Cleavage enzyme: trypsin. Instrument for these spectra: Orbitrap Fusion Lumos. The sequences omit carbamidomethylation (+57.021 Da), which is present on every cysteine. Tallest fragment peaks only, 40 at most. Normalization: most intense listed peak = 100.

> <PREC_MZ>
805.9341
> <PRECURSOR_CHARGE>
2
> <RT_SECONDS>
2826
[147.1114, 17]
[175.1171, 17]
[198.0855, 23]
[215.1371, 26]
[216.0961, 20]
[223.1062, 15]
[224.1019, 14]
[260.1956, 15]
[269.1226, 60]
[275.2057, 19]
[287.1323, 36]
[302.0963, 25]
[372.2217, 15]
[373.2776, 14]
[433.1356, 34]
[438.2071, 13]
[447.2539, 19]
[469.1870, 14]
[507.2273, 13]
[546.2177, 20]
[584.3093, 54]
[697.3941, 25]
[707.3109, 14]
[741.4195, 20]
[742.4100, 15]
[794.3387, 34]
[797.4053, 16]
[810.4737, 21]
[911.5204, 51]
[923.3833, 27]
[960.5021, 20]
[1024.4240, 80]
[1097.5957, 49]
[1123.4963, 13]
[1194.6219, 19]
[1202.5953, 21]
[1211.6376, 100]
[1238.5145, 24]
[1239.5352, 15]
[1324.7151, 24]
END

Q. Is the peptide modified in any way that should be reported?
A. None.

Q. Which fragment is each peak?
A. 147.1114: y(1) +K, 275.2057: y(2) +K, 447.2539: y(4) +GD, 584.3093: y(5) +H, 697.3941: y(6) +I, 810.4737: y(7) +L, 911.5204: y(8) +T, 1097.5957: y(9) +W, 1211.6376: y(10) +N, 1324.7151: y(11) +I, 216.0961: b(3) +GAS, 287.1323: b(4) +A, 372.2217: y(3)-H2O, 1194.6219: y(10)-NH3, 198.0855: b(3)-H2O, 269.1226: b(4)-H2O, 797.4053: p-NH3++, 215.1371: int TL, 438.2071: int HGDK

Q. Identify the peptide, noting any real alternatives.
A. {"GASAINWTLIHGDKK": 0.99}
Probable co-eluting peptide: ELEDVTESAESMNR (2+), giving 175.1171: y(1), 507.2273: y(4), 707.3109: y(6), 794.3387: y(7), 923.3833: y(8), 1024.4240: y(9), 1123.4963: y(10), 1238.5145: y(11)